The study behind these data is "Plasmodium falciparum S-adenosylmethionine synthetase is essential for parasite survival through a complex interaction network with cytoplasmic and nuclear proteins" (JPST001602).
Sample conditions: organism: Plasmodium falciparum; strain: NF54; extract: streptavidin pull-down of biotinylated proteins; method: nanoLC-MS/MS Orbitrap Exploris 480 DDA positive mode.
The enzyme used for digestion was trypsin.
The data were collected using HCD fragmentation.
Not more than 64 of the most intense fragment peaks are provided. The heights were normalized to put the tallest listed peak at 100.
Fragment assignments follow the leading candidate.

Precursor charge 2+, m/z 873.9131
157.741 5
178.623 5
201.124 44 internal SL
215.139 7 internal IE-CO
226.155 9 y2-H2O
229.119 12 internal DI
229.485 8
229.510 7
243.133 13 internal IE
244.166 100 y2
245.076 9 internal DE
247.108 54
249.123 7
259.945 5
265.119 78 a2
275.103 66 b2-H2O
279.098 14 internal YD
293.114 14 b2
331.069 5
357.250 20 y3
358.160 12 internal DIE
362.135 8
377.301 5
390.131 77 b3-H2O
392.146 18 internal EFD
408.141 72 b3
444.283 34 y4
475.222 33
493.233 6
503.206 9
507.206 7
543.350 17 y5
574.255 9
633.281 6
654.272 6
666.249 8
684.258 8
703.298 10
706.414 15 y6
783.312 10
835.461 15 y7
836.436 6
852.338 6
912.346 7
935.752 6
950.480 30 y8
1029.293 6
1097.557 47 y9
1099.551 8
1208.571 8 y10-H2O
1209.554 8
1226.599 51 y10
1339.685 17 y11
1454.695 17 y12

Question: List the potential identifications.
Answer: EYDIEFDEYVSLPK 99%

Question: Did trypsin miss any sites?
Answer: Count: 0.

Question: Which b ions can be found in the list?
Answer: b2 and b3.